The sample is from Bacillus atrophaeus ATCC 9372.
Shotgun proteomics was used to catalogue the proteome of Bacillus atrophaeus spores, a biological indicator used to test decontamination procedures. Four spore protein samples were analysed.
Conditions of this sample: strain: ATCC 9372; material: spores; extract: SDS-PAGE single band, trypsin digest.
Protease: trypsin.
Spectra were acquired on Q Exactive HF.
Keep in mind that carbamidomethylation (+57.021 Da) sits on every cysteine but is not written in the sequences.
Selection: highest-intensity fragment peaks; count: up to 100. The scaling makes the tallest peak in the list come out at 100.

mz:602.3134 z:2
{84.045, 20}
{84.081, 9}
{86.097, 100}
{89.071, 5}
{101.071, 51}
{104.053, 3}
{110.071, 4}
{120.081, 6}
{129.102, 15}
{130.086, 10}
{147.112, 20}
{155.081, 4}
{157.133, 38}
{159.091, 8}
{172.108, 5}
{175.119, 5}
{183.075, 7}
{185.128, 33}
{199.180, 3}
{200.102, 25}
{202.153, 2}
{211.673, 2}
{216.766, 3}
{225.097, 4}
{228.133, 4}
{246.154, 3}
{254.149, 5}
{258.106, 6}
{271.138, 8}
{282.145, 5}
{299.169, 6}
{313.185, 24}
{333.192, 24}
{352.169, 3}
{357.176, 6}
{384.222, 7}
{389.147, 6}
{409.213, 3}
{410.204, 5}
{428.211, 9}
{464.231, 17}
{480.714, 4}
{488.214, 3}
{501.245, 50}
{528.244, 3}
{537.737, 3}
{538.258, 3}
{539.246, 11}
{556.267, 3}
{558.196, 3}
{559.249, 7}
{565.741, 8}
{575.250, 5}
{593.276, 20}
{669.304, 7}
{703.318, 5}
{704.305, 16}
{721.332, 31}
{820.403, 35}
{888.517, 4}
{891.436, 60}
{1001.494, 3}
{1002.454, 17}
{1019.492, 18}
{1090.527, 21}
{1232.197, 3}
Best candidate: IAQAVQEMWK, 0.99
Formula: C54H86N14O15S; Theoretical neutral mass: 1202.6118 Da; Backbone bonds with an ion: 9 of 9; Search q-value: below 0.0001; Protein match: Oligopeptide ABC transporter (Binding lipoprotein) (BATR1942_03350, A0ABM5LUU7); Location: 404-413; Organism: Bacillus atrophaeus; Neutral mass: 1202.612 Da
Peak annotations: 86.097 -> immonium L/I, 891.436 -> y7, 101.071 -> immonium Q, 501.245 -> y8-18^2+, 157.133 -> a2, 820.403 -> y6, 185.128 -> b2, 721.332 -> y5, 200.102 -> internal AQ, 333.192 -> y2, 313.185 -> b3, 1090.527 -> y9, 147.112 -> y1, 593.276 -> y4, 84.045 -> immonium E-18, 1019.492 -> y8, 1002.454 -> y8-17, 464.231 -> y3, 704.305 -> y5-17, 129.102 -> y1-18, 130.086 -> y1-17, 84.081 -> immonium K-17, 428.211 -> internal AVQE, 271.138 -> internal AQA, 159.091 -> immonium W, 384.222 -> b4, 258.106 -> internal QE, 299.169 -> internal QAV, 357.176 -> internal VQE, 389.147 -> internal QEM, 172.108 -> internal AQ-28, 703.318 -> y5-18, 228.133 -> internal VQ, 488.214 -> internal VQEM, 104.053 -> immonium M, 1001.494 -> y8-18, 352.169 -> y5-18^2+